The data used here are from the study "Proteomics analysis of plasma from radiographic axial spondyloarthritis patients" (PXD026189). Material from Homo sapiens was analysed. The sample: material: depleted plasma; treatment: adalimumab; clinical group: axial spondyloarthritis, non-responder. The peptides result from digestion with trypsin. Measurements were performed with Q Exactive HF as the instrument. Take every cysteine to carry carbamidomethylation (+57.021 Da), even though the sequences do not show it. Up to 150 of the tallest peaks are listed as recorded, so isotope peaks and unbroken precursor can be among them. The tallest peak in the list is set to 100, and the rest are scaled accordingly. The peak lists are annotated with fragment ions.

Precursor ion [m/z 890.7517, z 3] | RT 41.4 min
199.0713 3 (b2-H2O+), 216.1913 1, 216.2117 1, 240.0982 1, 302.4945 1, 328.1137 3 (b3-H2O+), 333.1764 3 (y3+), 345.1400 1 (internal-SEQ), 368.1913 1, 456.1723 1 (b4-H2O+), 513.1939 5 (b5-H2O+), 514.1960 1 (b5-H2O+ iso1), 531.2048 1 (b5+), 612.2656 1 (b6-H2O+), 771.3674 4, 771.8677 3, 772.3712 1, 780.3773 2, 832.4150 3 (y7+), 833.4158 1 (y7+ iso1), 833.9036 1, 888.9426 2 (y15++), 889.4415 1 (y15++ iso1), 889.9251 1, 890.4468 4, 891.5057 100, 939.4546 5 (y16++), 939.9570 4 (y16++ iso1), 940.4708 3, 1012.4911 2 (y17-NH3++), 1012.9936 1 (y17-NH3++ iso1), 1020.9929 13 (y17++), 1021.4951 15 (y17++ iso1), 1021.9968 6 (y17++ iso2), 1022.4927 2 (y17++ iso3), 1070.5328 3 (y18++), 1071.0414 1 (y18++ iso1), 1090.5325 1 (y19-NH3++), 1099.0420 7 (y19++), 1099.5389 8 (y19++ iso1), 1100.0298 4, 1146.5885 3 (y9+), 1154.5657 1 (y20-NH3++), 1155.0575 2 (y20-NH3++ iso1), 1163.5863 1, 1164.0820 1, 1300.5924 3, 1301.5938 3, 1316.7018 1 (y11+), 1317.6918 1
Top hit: ESEQGVYTCTAQGIWKNEQKGEK, fairly high, 90%
PTMs: only the fixed ones
Elemental formula: C113H176N32O41S
Cleavages seen: 9 of 22
Protein match: Complement C1r subcomponent (C1R, P00736)
Protein's organism: Homo sapiens
Precursor neutral mass: 2669.233 Da